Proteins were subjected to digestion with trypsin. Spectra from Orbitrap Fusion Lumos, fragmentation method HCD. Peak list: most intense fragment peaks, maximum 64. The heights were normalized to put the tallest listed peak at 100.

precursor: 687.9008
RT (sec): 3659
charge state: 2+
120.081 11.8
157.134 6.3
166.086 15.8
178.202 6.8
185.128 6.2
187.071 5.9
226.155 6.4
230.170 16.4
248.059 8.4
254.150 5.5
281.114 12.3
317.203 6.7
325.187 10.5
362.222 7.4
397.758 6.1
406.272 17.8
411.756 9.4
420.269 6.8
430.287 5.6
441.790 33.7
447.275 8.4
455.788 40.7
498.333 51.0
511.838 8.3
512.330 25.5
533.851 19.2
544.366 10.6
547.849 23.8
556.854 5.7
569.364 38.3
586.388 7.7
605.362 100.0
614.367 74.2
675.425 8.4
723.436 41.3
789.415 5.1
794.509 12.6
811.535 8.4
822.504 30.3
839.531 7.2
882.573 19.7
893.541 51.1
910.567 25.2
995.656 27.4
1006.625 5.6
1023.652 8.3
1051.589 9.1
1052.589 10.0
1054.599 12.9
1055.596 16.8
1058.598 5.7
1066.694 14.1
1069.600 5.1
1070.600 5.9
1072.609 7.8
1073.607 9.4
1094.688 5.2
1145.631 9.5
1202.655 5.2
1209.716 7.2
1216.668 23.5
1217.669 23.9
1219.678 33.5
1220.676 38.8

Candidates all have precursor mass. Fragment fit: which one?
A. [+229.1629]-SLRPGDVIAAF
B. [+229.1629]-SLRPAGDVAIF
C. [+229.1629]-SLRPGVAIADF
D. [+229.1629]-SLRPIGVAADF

Answer: C
Per candidate, the matched b and y ions number 8 for A, 8 for B, 17 for C and 13 for D.

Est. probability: 99%
Peak annotations: {"605.36": "b(10)^2+", "893.54": "b(7)-NH3", "723.44": "b(5)-NH3", "455.79": "b(7)^2+", "569.36": "b(3)-NH3", "822.50": "b(6)-NH3", "995.66": "a(8)", "512.33": "b(8)^2+", "910.57": "b(7)", "547.85": "b(9)^2+", "882.57": "a(7)", "230.17": "intact tag", "166.09": "y(1)", "1066.69": "a(9)", "281.11": "y(2)", "120.08": "immonium F", "325.19": "int(PGVA)", "411.76": "b(6)-NH3^2+", "447.28": "b(7)-NH3^2+", "811.54": "a(6)", "1023.65": "b(8)", "586.39": "b(3)", "362.22": "b(5)-NH3^2+", "1209.72": "b(10)", "839.53": "b(6)", "420.27": "b(6)^2+", "317.20": "b(1)", "157.13": "int(AI-CO)", "185.13": "int(AI)", "187.07": "int(AD)", "1058.60": "y(10)", "430.29": "b(2)", "1006.63": "b(8)-NH3", "254.15": "int(PGV)", "1094.69": "b(9)", "789.42": "y(8)"}